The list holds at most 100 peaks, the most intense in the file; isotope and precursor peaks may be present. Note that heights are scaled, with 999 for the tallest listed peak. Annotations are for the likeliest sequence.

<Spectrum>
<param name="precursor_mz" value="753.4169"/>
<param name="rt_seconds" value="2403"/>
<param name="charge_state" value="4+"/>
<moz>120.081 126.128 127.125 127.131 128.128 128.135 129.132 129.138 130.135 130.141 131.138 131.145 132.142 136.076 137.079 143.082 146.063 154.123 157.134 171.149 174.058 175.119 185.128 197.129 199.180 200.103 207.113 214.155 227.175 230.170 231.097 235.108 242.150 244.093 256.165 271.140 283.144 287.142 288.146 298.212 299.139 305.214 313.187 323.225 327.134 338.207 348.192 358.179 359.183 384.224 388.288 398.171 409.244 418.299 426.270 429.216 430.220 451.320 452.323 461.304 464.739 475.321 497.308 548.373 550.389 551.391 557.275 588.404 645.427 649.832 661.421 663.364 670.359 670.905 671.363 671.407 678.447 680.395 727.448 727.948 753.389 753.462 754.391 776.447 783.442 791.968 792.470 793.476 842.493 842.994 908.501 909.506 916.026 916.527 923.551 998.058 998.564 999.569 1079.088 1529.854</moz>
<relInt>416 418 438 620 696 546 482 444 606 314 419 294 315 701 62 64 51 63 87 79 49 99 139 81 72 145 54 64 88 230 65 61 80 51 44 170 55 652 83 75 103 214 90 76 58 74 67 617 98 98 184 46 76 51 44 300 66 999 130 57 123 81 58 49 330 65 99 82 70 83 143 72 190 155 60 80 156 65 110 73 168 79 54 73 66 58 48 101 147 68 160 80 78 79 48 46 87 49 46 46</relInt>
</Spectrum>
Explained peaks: immonium F = 120.081, reporter ion = 126.128, reporter ion = 127.125, reporter ion = 127.131, reporter ion = 128.128, reporter ion = 128.135, reporter ion = 129.132, reporter ion = 129.138, reporter ion = 130.135, reporter ion = 130.141, reporter ion = 131.138, reporter ion = 131.145, reporter ion = 132.142, immonium Y = 136.076, immonium Y 13C = 137.079, int(AA) = 143.082, a1 = 146.063, int(IA-CO) = 157.134, b1 = 174.058, int(IA) = 185.128, int(LL-CO) = 199.180, int(AQ) = 200.103, int(AY-CO) = 207.113, int(QL-CO) = 214.155, int(LL) = 227.175, int(TE) = 231.097, int(AY) = 235.108, int(QL) = 242.150, int(DQ) = 244.093, int(IAA) = 256.165, int(AAQ) = 271.140, b2 = 287.142, b2 13C = 288.146, int(LLA) = 298.212, int(YY-CO) = 299.139, intact tag = 305.214, int(AQL) = 313.187, int(YY) = 327.134, int(LAY) = 348.192, b3 = 358.179, b3 13C = 359.183, int(IAAQ) = 384.224, int(AYY) = 398.171, int(AQLL) = 426.270, b4 = 429.216, b4 13C = 430.220, y1 = 451.320, y1 13C = 452.323, y2 = 550.389, y2 13C = 551.391, b5 = 557.275, y3-NH3 = 661.421, int(K[TMTpro]DD) = 663.364, b6 = 670.359, y6 2+ = 670.905, b6 13C = 671.363, y6 2+ 13C = 671.407, y3 = 678.447, y7 2+ = 727.448, y7 2+ 13C = 727.948, y4-NH3 = 776.447, b7 = 783.442, y8 2+ = 791.968, y8 2+ 13C = 792.470, y4 = 793.476, y9 2+ = 842.493, y9 2+ 13C = 842.994, y5 = 908.501, y5 13C = 909.506, y10 2+ = 916.026, y10 2+ 13C = 916.527, y12 2+ = 1079.088
Candidate peptides:
1. [Acetyl]-MIAAQLLAYYFTELK[TMTpro]DDQVK[TMTpro] (confidence 0.99)
Formula: C127[13C]14H222N26[15N]4O39S
Theoretical neutral mass: 3009.6382 Da
Precursor error: +0.1 ppm
Explained intensity: 86%
Backbone bonds with an ion: 18 of 19
Neutral mass: 3009.638 Da
Order not fixed by the main ion series: none

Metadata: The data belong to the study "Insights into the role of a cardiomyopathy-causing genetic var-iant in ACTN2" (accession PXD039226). The sample analysed here came from Mus musculus. E15.5 ventricular samples prepared and TMTpro 16-plex labelled with the EasyPep mini MS sample prep kit; LC-MS/MS on a Q Exactive HF; Proteome Discoverer 2.2 search against UniProt at 5% FDR. Sample details: strain: C57BL/6J; material: embryonic heart ventricle; time: embryonic day 15.5; multiplexed genotypes: wild type and homozygous Actn2 p.Met228Thr (6 each). Cleaved with trypsin. Data acquired on Q Exactive HF.